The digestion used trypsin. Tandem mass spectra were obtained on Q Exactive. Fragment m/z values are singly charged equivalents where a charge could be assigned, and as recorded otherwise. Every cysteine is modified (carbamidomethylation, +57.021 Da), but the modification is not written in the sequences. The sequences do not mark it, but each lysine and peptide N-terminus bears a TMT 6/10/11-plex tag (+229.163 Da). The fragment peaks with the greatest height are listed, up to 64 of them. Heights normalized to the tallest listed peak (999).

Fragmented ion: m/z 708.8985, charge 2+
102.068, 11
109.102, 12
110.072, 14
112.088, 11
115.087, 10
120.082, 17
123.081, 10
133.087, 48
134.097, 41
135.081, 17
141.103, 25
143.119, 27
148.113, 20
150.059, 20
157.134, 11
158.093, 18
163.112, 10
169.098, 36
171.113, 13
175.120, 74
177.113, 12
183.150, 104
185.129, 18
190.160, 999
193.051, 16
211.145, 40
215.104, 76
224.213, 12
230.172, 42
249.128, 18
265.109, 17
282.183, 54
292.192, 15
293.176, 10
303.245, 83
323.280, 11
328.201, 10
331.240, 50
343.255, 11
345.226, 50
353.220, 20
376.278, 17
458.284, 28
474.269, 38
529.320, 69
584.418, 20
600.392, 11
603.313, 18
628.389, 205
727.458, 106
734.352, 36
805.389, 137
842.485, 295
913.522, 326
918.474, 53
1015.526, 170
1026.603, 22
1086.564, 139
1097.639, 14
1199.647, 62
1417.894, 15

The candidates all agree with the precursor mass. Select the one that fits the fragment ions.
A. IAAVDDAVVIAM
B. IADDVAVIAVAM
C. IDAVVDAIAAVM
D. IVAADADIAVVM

C

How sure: 90%
What each peak is: {"y1+ +M": 150.059, "y2+ +V": 249.128, "b1+ +I": 343.255, "b2+ +D": 458.284, "b3+ +A": 529.320, "b4+ +V": 628.389, "b5+ +V": 727.458, "b6+ +D": 842.485, "b7+ +A": 913.522, "b8+ +I": 1026.603, "b9+ +A": 1097.639, "a4+": 600.392, "intact tag": 230.172}